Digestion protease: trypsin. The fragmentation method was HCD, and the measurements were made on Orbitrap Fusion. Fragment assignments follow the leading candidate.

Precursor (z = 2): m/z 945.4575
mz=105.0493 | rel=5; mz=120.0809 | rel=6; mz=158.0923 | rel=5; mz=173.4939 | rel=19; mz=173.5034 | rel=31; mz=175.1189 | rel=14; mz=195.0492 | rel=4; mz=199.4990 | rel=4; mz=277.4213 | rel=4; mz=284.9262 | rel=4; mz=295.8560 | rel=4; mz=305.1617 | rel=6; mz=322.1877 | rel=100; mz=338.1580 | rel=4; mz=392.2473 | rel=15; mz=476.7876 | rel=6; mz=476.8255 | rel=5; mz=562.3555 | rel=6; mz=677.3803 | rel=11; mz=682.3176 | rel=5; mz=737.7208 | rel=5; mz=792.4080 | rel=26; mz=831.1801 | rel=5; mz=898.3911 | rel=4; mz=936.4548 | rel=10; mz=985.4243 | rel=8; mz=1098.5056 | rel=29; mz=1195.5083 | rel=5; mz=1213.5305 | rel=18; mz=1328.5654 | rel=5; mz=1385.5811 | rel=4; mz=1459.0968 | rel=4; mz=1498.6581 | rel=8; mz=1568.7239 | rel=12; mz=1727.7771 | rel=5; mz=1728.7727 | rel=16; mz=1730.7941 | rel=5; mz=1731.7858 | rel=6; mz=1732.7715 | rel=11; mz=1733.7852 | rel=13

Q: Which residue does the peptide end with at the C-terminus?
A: R = arginine.

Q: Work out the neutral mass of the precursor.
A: Multiplying (m/z − 1.00728) by 2 gives a neutral mass of 1888.900 Da.

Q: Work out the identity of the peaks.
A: 175.12 [y1 +R]; 322.19 [y2 +F]; 682.32 [y6]; 898.39 [y8 +SE]; 985.42 [y9 +S]; 1098.51 [y10 +I]; 1213.53 [y11 +D]; 1328.57 [y12 +D]; 1385.58 [y13 +G]; 1498.66 [y14 +L]; 392.25 [b1 +[TMTpro]-S]; 562.36 [b3 +LG]; 677.38 [b4 +D]; 792.41 [b5 +D]; 1568.72 [b13]; 158.09 [y1-NH3]; 305.16 [y2-NH3]; 936.45 [p-H2O(2+)]; 120.08 [F immonium]

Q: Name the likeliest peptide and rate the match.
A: [TMTpro]-SLGDDISSETSGDFR - 99%

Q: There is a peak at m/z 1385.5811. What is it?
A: m/z 1385.5811 is y13: the last 13 residues (GDDISSETSGDFR), charge 1+.